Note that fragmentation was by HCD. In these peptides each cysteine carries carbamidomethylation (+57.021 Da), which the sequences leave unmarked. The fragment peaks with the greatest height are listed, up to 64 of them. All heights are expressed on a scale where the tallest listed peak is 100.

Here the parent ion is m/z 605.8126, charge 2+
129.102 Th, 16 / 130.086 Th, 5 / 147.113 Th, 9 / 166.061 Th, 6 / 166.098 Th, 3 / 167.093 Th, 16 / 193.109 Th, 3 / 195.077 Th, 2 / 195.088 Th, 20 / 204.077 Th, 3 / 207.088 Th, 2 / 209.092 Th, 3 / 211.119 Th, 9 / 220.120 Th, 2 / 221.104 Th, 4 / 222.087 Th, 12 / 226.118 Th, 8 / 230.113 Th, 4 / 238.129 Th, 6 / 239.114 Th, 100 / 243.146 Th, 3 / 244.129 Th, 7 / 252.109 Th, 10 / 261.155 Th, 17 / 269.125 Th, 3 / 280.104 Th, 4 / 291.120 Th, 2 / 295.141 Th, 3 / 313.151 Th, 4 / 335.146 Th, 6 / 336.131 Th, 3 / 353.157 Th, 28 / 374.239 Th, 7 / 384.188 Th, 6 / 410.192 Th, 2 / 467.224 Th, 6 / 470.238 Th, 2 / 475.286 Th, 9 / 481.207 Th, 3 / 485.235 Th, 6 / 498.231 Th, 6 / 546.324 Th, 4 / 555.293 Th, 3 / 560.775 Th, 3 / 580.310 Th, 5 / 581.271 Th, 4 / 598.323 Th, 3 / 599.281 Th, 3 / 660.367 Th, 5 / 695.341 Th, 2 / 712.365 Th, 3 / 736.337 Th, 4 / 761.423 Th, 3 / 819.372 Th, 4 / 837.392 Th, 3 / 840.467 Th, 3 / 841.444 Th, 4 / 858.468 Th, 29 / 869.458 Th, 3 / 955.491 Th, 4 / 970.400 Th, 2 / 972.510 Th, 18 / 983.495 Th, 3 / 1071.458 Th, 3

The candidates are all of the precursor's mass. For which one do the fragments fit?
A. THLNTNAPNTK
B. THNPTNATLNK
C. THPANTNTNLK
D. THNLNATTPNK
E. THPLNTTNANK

Select B (THNPTNATLNK). b and y ion matches: 4 for A, 13 for B, 8 for C, 7 for D and 5 for E.

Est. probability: 99%
Marked peaks:
y(1) 147.113
y(2) 261.155
y(3) 374.239
y(4) 475.286
y(5) 546.324
y(6) 660.367
y(8) 858.468
y(9) 972.510
y(10)²⁺ 555.293
b(2) 239.114
b(3) 353.157
b(7) 736.337
b(8) 837.392
y(1)-H2O 129.102
y(1)-NH3 130.086
y(2)-H2O 243.146
y(2)-NH3 244.129
y(8)-NH3 841.444
y(9)-NH3 955.491
b(2)-H2O 221.104
b(3)-H2O 335.146
b(3)-NH3 336.131
b(8)-H2O 819.372
b(8)-H2O²⁺ 410.192
b(9)-NH3²⁺ 467.224
a(2) 211.119
HN internal 252.109
NPT-H2O internal 295.141
NPT internal 313.151
PTNA internal 384.188
PTNAT internal 485.235
PTNATL internal 598.323